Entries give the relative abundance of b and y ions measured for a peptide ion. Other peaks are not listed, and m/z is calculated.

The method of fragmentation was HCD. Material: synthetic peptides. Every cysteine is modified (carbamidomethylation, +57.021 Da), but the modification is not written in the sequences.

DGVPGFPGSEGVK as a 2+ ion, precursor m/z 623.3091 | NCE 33
147.113: 4 "y1" | 173.056: 8 "b2" | 246.181: 1 "y2" | 272.124: 9 "b3"
303.203: 5 "y3" | 337.179: 5 "y7++" | 369.177: 1 "b4" | 410.714: 7 "y8++"
426.198: 1 "b5" | 432.245: 2 "y4" | 487.751: 100 "y10++" | 519.277: 2 "y5"
537.285: 1 "y11++" | 573.267: 1 "b6" | 576.299: 6 "y6" | 673.352: 92 "y7"
820.420: 12 "y8" | 877.441: 23 "y9" | 974.494: 57 "y10"

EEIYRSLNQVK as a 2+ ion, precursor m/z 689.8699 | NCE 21
147.113: 63 "y1" | 246.181: 41 "y2" | 259.092: 14 "b2" | 560.827: 39 "y9++"
567.283: 17 "b9++" | 616.817: 19 "b10++" | 625.349: 16 "y10++" | 691.341: 100 "b5"
1005.500: 18 "b8" | 1133.559: 34 "b9" | 1232.627: 54 "b10"

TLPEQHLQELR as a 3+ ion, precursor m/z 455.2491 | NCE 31
175.119: 14 "y1" | 215.139: 21 "b2" | 288.203: 16 "y2" | 329.698: 3 "y5++"
410.222: 3 "b7++" | 417.246: 7 "y3" | 462.257: 9 "y7++" | 526.778: 12 "y8++"
545.304: 20 "y4" | 575.304: 100 "y9++" | 658.388: 17 "y5" | 795.447: 19 "y6"
923.506: 7 "y7" | 1052.548: 4 "y8"